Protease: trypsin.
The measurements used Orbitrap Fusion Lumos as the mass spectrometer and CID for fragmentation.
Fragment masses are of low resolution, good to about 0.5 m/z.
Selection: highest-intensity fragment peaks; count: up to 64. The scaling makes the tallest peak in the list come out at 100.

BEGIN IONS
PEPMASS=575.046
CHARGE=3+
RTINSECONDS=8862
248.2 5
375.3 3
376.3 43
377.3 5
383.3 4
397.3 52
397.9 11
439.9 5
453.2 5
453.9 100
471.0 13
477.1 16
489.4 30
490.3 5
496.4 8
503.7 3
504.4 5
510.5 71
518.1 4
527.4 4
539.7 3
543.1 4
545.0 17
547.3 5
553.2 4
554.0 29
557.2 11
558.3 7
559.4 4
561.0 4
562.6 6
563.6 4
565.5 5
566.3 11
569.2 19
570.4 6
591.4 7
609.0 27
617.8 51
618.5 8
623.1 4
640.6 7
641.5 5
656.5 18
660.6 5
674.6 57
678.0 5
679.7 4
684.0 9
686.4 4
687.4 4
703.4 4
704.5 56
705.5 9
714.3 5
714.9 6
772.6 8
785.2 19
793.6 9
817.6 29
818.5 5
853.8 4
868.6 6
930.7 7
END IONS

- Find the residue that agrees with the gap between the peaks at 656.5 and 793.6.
  Here the gap is 137.1, a match for histidine (H) with its residue mass of 137.1.

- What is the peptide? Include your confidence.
  (+229.16)-SIILHLISQLK(+229.16) 99%

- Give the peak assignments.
  376.3 -> y1, 489.4 -> y2, 704.5 -> y4, 817.6 -> y5, 930.7 -> y6, 656.5 -> b4, 793.6 -> b5, 397.3 -> b5^2, 453.9 -> b6^2, 510.5 -> b7^2, 554.0 -> b8^2, 617.8 -> b9^2, 674.6 -> b10^2, 545.0 -> b8-H2O^2, 609.0 -> b9-H2O^2, 569.2 -> p-H2O^3, 377.3 -> y1+i, 490.3 -> y2+i, 705.5 -> y4+i, 818.5 -> y5+i

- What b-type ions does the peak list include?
  b4, b5, b6, b7, b8, b9 and b10.

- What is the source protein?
  Oxysterol-binding protein-related protein 10 (OSBPL10, Q9BXB5), residues 398 to 408.